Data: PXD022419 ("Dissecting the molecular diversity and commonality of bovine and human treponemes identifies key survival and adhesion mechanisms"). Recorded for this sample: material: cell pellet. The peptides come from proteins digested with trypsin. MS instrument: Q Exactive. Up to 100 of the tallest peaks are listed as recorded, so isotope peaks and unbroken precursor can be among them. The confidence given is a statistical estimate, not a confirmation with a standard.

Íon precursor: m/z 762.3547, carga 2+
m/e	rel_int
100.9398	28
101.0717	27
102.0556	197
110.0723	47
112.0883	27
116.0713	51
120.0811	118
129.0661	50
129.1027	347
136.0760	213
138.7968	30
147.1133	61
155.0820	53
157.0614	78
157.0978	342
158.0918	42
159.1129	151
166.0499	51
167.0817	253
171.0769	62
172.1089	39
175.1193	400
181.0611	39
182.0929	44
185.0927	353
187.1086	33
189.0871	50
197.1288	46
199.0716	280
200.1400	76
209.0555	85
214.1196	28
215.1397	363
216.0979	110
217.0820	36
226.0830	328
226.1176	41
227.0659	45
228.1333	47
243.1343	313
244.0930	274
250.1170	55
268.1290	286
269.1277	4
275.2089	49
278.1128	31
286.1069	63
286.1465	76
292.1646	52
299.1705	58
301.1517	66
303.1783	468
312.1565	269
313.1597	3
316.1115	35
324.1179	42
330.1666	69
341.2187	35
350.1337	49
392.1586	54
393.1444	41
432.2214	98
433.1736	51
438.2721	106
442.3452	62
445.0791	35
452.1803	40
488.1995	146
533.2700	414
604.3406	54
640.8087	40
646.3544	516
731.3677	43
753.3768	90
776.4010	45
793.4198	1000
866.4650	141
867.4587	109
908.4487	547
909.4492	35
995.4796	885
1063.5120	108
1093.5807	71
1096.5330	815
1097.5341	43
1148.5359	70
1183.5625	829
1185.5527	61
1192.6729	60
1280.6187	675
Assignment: ENPSTSDFLTEQR, 99%
Molecular formula: C63H98N18O26 | Monoisotopic mass: 1522.6900 Da | Error: +3.2 ppm | Intensity explained: 68% | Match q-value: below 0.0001 | Measured neutral mass: 1522.695 Da | Order not shown by the fragments: E1-N2
Ion assignments: 175.12 is y1+, 303.18 is y2+, 432.22 is y3+, 533.27 is y4+, 646.35 is y5+, 793.42 is y6+, 908.45 is y7+, 995.48 is y8+, 1096.53 is y9+, 1183.56 is y10+, 1280.62 is y11+, 640.81 is y11++, 244.09 is b2+, 158.09 is y1-NH3+, 776.40 is y6-NH3+, 226.08 is b2-H2O+, 227.07 is b2-NH3+, 324.12 is b3-NH3+, 102.06 is a1+, 216.10 is a2+, 157.10 is int PS-CO, 167.08 is int PS-H2O, 171.08 is int ST-H2O, 185.09 is int PS, 189.09 is int ST, 197.13 is int LT-H2O, 215.14 is int LT, 350.13 is int SDF, 488.20 is int PSTSD, 101.07 is immonium Q, 112.09 is immonium R-NH3, 120.08 is immonium F, 909.45 is y7+ iso1, 1097.53 is y9+ iso1
Apparently also in the isolation window: IESVNIIADEYKK, charge 2, m/z 761.41; its peaks: 147.11 is y1+, 243.13 is b2+, 275.21 is y2+, 330.17 is b3+, 438.27 is y3+, 753.38 is y6+, 866.47 is y7+